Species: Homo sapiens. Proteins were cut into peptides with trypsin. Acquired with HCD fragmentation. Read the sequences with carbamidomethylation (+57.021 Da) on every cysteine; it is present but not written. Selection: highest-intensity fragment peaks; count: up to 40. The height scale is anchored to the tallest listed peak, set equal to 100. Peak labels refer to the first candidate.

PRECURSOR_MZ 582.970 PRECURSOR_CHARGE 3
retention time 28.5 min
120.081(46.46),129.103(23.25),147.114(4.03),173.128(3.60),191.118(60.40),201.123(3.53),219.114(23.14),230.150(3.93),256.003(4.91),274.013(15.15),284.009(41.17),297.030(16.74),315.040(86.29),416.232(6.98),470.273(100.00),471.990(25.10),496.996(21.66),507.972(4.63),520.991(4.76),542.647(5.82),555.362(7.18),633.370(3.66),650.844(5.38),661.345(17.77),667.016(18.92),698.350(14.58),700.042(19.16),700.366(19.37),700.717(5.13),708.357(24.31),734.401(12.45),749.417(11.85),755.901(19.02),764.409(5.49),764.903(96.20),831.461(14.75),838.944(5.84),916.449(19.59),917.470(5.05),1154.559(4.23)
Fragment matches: 147.11: y1+ +K; 734.40: y6+; 831.46: y7+ +P; 416.23: y7++; 650.84: y11++; 708.36: y12++ +D; 764.90: y13++ +L; 219.11: b2+ +AF; 700.37: b6+; 916.45: b8+ +SQ(deam); 129.10: y1-H2O+; 755.90: y13-H2O++; 191.12: a2+; 230.15: TK internal; 120.08: immonium F
Call: AFLDRPSQ(deam)PTQETKK - 90%
Elemental formula: C76H123N21O26
Monoisotopic mass: 1745.8948 Da
Intensity explained: 46%
Backbone bonds with an ion: 7 of 14
Source protein: Thioredoxin-interacting protein (TXNIP, Q9H3M7)
Position in protein: 127-141
Species: Homo sapiens
Neutral mass: 1745.888 Da